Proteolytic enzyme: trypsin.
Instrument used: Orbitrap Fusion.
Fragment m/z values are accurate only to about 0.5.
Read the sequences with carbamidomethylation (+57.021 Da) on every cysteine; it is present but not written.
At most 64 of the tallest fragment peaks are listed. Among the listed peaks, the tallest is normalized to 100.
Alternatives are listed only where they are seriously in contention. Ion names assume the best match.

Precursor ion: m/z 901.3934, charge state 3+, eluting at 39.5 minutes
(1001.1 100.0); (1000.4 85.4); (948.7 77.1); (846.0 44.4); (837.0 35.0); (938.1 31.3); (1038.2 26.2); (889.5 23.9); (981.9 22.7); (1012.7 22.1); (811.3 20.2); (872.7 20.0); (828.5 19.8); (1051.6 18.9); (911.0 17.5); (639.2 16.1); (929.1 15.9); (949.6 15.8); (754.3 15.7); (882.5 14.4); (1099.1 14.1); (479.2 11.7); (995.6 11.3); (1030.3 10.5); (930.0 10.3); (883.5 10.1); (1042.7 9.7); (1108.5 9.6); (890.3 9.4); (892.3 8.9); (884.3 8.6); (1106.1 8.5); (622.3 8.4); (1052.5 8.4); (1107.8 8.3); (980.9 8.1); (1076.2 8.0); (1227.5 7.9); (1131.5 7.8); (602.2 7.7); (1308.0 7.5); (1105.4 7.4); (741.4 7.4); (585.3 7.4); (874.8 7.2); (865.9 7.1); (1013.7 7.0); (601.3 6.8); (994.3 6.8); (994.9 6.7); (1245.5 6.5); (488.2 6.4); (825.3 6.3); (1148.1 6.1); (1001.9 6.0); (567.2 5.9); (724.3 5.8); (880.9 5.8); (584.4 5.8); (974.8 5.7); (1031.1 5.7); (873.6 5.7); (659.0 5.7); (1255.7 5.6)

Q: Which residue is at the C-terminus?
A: That is arginine (R).

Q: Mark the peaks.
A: 479.2 y4, 639.2 y5 +C, 754.3 y6 +D, 1030.3 y8 +EF, 1131.5 y9 +T, 1245.5 y10 +N, 659.0 y11++ +A, 724.3 y12++ +M, 846.0 y14++ +NE, 938.1 y16++ +AI, 1051.6 y18++ +NL, 488.2 b4, 601.3 b5 +L, 828.5 b7 +NL, 1012.7 b9 +AI, 1255.7 b11 +NE, 837.0 b15++, 622.3 y5-NH3, 929.1 y16-H2O++, 1042.7 y18-H2O++, 1099.1 y19-H2O++, 584.4 b5-NH3, 882.5 b8-NH3, 995.6 b9-NH3, 883.5 b8-NH3 13C, 1013.7 b9 13C

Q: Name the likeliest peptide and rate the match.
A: MNEILNLAINEMANTEFDCSCGR (prob. 0.99)

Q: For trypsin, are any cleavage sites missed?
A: There are none.